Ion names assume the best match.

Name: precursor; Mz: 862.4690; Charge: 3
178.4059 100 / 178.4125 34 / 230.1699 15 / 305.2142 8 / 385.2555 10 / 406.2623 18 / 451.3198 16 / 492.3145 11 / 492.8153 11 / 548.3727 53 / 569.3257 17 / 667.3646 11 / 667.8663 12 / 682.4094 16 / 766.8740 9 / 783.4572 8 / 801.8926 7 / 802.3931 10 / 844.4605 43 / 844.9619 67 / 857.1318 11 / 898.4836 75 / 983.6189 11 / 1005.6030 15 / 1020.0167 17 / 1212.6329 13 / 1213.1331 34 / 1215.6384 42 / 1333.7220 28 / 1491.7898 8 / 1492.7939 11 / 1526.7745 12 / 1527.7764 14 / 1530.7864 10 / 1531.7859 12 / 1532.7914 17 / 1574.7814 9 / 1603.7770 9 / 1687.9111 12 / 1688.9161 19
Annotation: none
Top candidate: no confident match

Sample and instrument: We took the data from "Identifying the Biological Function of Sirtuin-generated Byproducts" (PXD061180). This one is from Homo sapiens. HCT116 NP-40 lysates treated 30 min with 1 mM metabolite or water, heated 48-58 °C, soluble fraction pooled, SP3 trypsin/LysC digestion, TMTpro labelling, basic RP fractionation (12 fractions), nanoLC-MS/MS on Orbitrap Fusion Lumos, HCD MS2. Conditions of this sample: strain: HCT116; material: cell lysate; extract: soluble fraction after 48-58 °C heat gradient; multiplexed treatments: water control, O-acetyl-ADP-ribose, ADP-ribose, nicotinamide, NAD, AMP (1 mM each). The proteins were cleaved with trypsin. Acquisition: HCD on Orbitrap Fusion Lumos.